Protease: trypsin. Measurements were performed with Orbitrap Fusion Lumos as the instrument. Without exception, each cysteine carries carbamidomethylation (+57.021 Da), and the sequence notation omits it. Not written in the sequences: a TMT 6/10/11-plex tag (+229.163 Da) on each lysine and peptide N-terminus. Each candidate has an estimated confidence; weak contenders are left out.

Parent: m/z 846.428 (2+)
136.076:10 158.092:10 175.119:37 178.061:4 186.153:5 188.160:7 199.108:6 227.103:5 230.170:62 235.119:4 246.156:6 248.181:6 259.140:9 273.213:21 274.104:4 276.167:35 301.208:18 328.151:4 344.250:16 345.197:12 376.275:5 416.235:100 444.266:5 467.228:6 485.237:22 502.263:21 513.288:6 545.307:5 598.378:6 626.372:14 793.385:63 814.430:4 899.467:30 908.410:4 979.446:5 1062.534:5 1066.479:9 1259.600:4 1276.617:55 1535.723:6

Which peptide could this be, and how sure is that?
1) ADPLSADYQPETR (99%)

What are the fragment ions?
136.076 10 imm Y
158.092 10 y1-NH3
175.119 37 y1
178.061 4 unassigned
186.153 5 unassigned
188.160 7 unassigned
199.108 6 PE-CO internal
227.103 5 PE internal
230.170 62 tag ion
235.119 4 unassigned
246.156 6 unassigned
248.181 6 unassigned
259.140 9 y2-NH3
273.213 21 a1
274.104 4 SAD internal
276.167 35 y2
301.208 18 b1
328.151 4 PET internal
344.250 16 unassigned
345.197 12 unassigned
376.275 5 unassigned
416.235 100 b2
444.266 5 unassigned
467.228 6 unassigned
485.237 22 y4-NH3
502.263 21 y4
513.288 6 b3
545.307 5 unassigned
598.378 6 a4
626.372 14 b4
793.385 63 y6
814.430 4 unassigned
899.467 30 b7
908.410 4 y7
979.446 5 y8
1062.534 5 b8
1066.479 9 y9
1259.600 4 y11-NH3
1276.617 55 y11
1535.723 6 unassigned

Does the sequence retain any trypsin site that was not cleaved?
None were missed.

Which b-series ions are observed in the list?
b1, b2, b3, b4, b7 and b8.

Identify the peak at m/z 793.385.
m/z 793.385 is identified as y6, representing the last 6 residues (YQPETR), charge 1+.